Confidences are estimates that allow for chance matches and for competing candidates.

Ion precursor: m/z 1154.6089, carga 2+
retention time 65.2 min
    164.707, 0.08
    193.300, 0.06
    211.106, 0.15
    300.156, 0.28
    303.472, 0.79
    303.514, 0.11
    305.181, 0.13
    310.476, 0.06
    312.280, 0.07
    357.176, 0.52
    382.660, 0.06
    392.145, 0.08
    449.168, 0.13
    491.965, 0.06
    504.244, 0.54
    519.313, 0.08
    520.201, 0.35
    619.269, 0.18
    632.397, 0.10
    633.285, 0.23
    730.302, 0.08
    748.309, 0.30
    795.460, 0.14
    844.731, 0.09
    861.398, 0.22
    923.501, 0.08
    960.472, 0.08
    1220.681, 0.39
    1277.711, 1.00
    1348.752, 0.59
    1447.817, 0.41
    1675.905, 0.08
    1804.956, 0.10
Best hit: [Acetyl]-SVAGFEDIVAGPLSQYLTLSAK [99%]
Monoisotopic mass: 2307.1998 Da
Error: +1.5 ppm
Explained intensity: 74%
Bonds covered: 13 of 21
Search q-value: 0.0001
Neutral mass: 2307.203 Da
Peak labels:
211.106,b2-H2O
300.156,b3
305.181,y3
357.176,b4
392.145,FED internal
449.168,GFED internal
504.244,b5
519.313,y5
632.397,y6
633.285,b6
730.302,b7-H2O
748.309,b7
795.460,y7
861.398,b8
960.472,b9
1220.681,y11
1277.711,y12
1348.752,y13
1447.817,y14
1675.905,y16
1804.956,y17

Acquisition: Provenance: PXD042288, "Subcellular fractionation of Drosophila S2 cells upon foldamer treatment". Biological source: Drosophila melanogaster. Peptides were produced with trypsin as the protease. Instrument = Q Exactive HF; fragmentation = HCD.